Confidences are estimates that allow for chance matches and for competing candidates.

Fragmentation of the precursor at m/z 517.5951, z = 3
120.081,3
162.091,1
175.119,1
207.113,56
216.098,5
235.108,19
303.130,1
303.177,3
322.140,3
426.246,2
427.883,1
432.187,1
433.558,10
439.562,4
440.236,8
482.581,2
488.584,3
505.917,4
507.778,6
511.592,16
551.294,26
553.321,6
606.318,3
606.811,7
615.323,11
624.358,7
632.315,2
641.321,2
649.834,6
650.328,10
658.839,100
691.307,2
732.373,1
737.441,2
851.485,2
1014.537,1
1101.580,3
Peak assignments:
* 175.119 = y1 +R
* 303.177 = y2 +Q
* 440.236 = y3 +H
* 553.321 = y4 +I
* 624.358 = y5 +A
* 737.441 = y6 +L
* 851.485 = y7 +N
* 426.246 = y7(2+)
* 507.778 = y8(2+) +Y
* 1101.580 = y9 +S
* 551.294 = y9(2+)
* 615.323 = y10(2+) +Q
* 658.839 = y11(2+) +S
* 439.562 = y11(3+)
* 732.373 = y12(2+) +F
* 488.584 = y12(3+)
* 235.108 = b2 +SF
* 322.140 = b3 +S
* 606.318 = y10-H2O(2+)
* 606.811 = y10-NH3(2+)
* 649.834 = y11-H2O(2+)
* 650.328 = y11-NH3(2+)
* 432.187 = b4-H2O
* 207.113 = a2
* 511.592 = precursor-H2O(3+)
* 216.098 = int(SQ)
* 303.130 = int(SQS)
* 120.081 = imm. F
Potential peptides: {"SFSQSYNLAIHQR": 0.99}
Mods: none | Chemical formula: C68H103N21O21 | Mass error: -0.2 ppm | Matched intensity: 93% | Backbone bonds with an ion: 12 of 12 | Residues whose order the peaks leave open: none

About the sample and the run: Spectra were acquired by HCD fragmentation. Origin: chemical peptide synthesis.